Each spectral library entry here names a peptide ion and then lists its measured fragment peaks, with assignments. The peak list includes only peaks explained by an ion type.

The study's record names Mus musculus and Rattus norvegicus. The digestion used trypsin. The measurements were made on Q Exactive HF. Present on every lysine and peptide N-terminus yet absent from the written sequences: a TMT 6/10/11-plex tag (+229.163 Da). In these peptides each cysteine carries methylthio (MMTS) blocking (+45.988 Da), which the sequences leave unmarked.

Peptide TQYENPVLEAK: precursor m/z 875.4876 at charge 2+
mz=136.075 | abundance=77 | label=imm Y
mz=230.169 | abundance=1000 | label=tag ion
mz=331.216 | abundance=281 | label=b1
mz=376.274 | abundance=294 | label=y1
mz=447.312 | abundance=205 | label=y2
mz=459.273 | abundance=102 | label=b2
mz=576.353 | abundance=113 | label=y3
mz=594.342 | abundance=97 | label=a3
mz=865.423 | abundance=120 | label=b5
mz=866.983 | abundance=202 | label=prec-NH3++
mz=885.556 | abundance=122 | label=y6
mz=999.599 | abundance=109 | label=y7
Confidence: secure, 99%

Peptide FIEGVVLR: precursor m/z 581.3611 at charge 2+
mz=112.086 | abundance=35 | label=imm R-NH3
mz=120.080 | abundance=432 | label=imm F
mz=158.091 | abundance=158 | label=y1-NH3
mz=175.118 | abundance=493 | label=y1
mz=187.070 | abundance=36 | label=int EG
mz=215.137 | abundance=36 | label=int IE-CO
mz=230.169 | abundance=1000 | label=tag ion
mz=243.132 | abundance=43 | label=int IE
mz=271.175 | abundance=143 | label=y2-NH3
mz=288.201 | abundance=36 | label=y2
mz=300.153 | abundance=117 | label=int IEG
mz=349.241 | abundance=176 | label=a1
mz=377.236 | abundance=408 | label=b1
mz=462.324 | abundance=46 | label=a2
mz=490.319 | abundance=174 | label=b2
mz=543.359 | abundance=210 | label=y5
mz=619.361 | abundance=257 | label=b3
mz=672.403 | abundance=109 | label=y6
mz=676.382 | abundance=317 | label=b4
mz=747.457 | abundance=117 | label=a5
mz=775.451 | abundance=307 | label=b5
mz=785.484 | abundance=131 | label=y7
mz=874.518 | abundance=236 | label=b6
Confidence: secure, 99%